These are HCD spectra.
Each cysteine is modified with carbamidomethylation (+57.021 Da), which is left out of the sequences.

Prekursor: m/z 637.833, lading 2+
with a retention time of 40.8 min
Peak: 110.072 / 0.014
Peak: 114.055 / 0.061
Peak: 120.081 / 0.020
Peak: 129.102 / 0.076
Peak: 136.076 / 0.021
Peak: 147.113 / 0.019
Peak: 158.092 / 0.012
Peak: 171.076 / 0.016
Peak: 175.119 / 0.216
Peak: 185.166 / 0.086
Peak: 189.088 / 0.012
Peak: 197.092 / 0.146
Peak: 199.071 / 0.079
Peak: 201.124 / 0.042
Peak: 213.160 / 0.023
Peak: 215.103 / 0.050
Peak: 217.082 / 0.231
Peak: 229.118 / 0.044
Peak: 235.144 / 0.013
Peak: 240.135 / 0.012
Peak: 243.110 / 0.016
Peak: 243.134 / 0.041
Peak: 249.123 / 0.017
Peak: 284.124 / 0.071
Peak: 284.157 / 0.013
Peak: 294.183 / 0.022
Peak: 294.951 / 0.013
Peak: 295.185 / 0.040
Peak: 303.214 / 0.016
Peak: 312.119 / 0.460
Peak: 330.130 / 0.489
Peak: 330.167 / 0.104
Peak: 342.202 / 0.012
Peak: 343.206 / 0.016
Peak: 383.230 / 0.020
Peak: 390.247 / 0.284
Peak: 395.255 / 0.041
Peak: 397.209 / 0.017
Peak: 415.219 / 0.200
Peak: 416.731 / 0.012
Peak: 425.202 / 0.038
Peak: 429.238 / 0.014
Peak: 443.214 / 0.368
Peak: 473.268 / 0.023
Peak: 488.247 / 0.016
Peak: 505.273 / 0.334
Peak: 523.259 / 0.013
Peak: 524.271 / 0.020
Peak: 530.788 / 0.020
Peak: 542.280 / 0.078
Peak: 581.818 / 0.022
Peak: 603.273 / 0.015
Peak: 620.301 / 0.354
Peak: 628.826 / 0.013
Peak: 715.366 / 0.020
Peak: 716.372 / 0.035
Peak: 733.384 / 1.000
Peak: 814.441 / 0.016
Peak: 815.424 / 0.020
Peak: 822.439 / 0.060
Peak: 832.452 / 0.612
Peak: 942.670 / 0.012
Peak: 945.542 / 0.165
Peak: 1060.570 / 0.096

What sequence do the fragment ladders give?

For precursor m/z 637.833 and charge 2+: neutral mass 1273.651 Da.

Stepping through the y ions from the C-terminus, beginning from water plus a proton (19.018):
y1 175.119: +156.101 = R
y2 303.214: +128.095 = K
y3 390.247: +87.033 = S
y4 505.273: +115.026 = D
y5 620.301: +115.028 = D
y6 733.384: +113.083 = L/I
y7 832.452: +99.068 = V
y8 945.542: +113.090 = L/I
y9 1060.570: +115.028 = D
What remains between the final y ion and the whole peptide (MH+)? 214.09 = maybe D + V; order not shown

The b series goes from the N-terminus, and its starting value is a proton (1.007):
b1 114.055: +113.048 = A with the terminal +42.01
b2 215.103: +101.048 = T
b3 330.130: +115.027 = D
b4 443.214: +113.084 = L/I
b5 542.280: +99.066 = V

Spectrum assigned to (+42.01)-ATDLVLDDSKR (calc. 1273.651 Da). The masses do not tell L from I, so that choice is not read from the ladders.

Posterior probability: 99%
Identified fragments: 733.38 (y6); 832.45 (y7); 330.13 (b3); 312.12 (b3-H2O); 443.21 (b4); 620.30 (y5); 505.27 (y4); 390.25 (y3); 217.08 (internal-TD); 175.12 (y1); 415.22 (a4); 945.54 (y8); 197.09 (b2-H2O); 330.17 (internal-TDL); 1060.57 (y9); 185.17 (internal-LV-CO); 199.07 (internal-TD-H2O); 542.28 (b5); 114.06 (b1); 215.10 (b2); 229.12 (internal-DL); 201.12 (internal-DL-CO); 425.20 (b4-H2O); 473.27 (y8²⁺); 213.16 (internal-LV); 815.42 (y7-NH3); 524.27 (b5-H2O); 530.79 (y9²⁺); 488.25 (y4-NH3); 814.44 (y7-H2O); 303.21 (y2); 603.27 (y5-NH3); 429.24 (internal-TDLV); 628.83 (p-H2O²⁺); 416.73 (y7²⁺); 189.09 (internal-TD-CO); 158.09 (y1-NH3)